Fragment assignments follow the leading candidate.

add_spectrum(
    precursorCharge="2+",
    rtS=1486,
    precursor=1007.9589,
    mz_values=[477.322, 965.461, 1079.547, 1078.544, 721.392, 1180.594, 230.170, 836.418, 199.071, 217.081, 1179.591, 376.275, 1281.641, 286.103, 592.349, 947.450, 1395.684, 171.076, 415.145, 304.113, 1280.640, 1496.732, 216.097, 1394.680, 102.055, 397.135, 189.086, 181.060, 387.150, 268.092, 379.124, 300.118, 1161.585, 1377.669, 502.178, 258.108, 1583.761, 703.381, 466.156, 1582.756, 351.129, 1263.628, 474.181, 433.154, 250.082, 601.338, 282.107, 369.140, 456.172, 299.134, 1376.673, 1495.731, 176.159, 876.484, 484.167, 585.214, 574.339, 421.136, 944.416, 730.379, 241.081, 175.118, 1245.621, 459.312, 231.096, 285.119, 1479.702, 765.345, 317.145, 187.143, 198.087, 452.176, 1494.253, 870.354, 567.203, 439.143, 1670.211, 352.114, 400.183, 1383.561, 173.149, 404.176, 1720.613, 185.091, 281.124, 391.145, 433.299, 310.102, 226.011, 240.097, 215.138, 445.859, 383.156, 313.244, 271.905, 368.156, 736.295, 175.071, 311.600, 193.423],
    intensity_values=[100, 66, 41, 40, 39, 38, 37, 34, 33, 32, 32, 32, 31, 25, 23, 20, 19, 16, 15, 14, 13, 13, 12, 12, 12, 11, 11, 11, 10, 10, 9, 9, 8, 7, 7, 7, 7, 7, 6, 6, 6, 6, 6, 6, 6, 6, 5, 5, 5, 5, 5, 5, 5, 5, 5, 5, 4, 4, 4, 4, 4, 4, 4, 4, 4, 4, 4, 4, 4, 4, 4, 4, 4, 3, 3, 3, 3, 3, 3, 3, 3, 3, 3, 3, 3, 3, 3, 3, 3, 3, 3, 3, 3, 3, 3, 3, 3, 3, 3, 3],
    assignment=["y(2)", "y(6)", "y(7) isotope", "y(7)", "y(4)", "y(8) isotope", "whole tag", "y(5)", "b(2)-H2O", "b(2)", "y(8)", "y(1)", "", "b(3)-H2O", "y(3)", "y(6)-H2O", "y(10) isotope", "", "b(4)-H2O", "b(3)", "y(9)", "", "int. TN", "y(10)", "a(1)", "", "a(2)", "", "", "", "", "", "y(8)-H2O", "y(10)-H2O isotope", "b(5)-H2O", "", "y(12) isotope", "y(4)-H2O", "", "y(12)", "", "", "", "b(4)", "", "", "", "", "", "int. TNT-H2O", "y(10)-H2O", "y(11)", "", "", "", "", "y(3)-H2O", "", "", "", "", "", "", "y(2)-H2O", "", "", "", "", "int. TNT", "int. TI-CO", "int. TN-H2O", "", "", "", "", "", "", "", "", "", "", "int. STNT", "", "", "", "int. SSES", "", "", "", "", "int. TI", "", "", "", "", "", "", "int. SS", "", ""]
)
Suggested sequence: ESSESTNTTIEDEDTK[+229.1629] 99%
Modified residues: a TMT 6/10/11-plex tag on K16; Molecular formula: C77[13C]4H132N19[15N]O39; Monoisotopic mass: 2013.9065 Da; Share of listed intensity explained: 72%; Bond coverage: 14 of 15; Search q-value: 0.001; Protein: Calcium/calmodulin-dependent protein kinase type II subunit alpha (Camk2a, P11798); Residues: 329-344; Species: Mus musculus

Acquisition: The sample was obtained from Mus musculus. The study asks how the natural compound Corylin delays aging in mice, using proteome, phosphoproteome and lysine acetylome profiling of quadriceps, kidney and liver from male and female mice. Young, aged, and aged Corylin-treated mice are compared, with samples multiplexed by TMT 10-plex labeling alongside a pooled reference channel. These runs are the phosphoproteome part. Recorded for this sample: strain: C57BL/6J; material: quadriceps muscle; extract: TiO2 phosphopeptide enrichment (acetyl-lysine flow-through); sex: female; mixed groups: young, aged, aged + Corylin, pooled reference. Proteins were subjected to digestion with trypsin. Mass spectrometer used: Orbitrap Fusion Lumos.